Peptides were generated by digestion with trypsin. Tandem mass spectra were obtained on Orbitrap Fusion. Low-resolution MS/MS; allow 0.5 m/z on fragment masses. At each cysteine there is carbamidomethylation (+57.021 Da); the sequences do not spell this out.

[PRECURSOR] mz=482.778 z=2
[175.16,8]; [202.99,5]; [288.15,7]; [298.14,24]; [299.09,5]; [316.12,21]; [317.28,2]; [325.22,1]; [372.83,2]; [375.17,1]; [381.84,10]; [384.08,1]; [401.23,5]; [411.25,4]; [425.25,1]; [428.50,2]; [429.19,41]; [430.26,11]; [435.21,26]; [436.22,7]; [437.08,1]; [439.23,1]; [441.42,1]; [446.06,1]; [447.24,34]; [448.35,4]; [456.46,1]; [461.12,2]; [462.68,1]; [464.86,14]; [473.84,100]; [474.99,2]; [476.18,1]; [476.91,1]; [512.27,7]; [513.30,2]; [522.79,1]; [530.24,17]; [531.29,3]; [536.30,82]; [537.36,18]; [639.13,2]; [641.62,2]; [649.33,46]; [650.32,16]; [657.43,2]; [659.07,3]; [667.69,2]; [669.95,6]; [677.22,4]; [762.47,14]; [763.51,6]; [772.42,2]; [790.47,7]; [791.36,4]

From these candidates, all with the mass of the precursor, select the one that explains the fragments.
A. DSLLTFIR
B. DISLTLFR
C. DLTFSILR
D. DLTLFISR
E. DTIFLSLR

Select A (DSLLTFIR).

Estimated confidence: firm, 99%
Labelled peaks:
m/z 202.99: b2
m/z 298.14: b3-H2O
m/z 316.12: b3
m/z 381.84: y6++
m/z 401.23: a4
m/z 411.25: b4-H2O
m/z 429.19: b4
m/z 430.26: b4 13C
m/z 435.21: y3
m/z 436.22: y3 13C
m/z 473.84: prec-H2O++
m/z 512.27: b5-H2O
m/z 513.30: b5-H2O 13C
m/z 530.24: b5
m/z 531.29: b5 13C
m/z 536.30: y4
m/z 537.36: y4 13C
m/z 649.33: y5
m/z 650.32: y5 13C
m/z 677.22: b6
m/z 762.47: y6
m/z 763.51: y6 13C
m/z 790.47: b7
m/z 791.36: b7 13C